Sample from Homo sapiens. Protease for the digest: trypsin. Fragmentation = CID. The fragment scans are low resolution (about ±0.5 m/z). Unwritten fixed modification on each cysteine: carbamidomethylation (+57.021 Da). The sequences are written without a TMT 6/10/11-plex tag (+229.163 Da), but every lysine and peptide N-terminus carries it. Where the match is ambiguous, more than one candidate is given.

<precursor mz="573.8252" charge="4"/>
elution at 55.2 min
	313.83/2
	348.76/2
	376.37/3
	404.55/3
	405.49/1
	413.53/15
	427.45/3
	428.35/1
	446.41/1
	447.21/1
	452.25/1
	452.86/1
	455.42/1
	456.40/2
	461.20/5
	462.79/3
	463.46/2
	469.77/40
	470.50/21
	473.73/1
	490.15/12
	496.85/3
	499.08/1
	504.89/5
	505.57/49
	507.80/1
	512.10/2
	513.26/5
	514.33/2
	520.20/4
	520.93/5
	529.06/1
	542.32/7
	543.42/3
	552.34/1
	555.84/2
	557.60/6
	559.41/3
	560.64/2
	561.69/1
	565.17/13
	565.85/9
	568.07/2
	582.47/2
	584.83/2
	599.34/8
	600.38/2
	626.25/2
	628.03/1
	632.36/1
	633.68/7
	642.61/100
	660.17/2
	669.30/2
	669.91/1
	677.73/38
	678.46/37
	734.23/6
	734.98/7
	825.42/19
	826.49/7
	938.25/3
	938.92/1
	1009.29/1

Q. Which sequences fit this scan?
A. LAQGPELAEDDANLLHK (99%)

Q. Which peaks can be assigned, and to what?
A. y1 = 376.37 | y2 = 513.26 | y5²⁺ = 427.45 | y6²⁺ = 462.79 | y9²⁺ = 642.61 | y10²⁺ = 677.73 | y11³⁺ = 490.15 | y13³⁺ = 565.17 | b3 = 542.32 | b4 = 599.34 | b6 = 825.42 | b6²⁺ = 413.53 | b7²⁺ = 469.77 | b8²⁺ = 505.57 | b3 isotope = 543.42 | b4 isotope = 600.38 | b6 isotope = 826.49

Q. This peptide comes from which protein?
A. Actin-binding protein WASF1 (WASF1, Q92558), residues 207 to 223.

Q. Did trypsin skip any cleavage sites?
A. Missed sites: 0.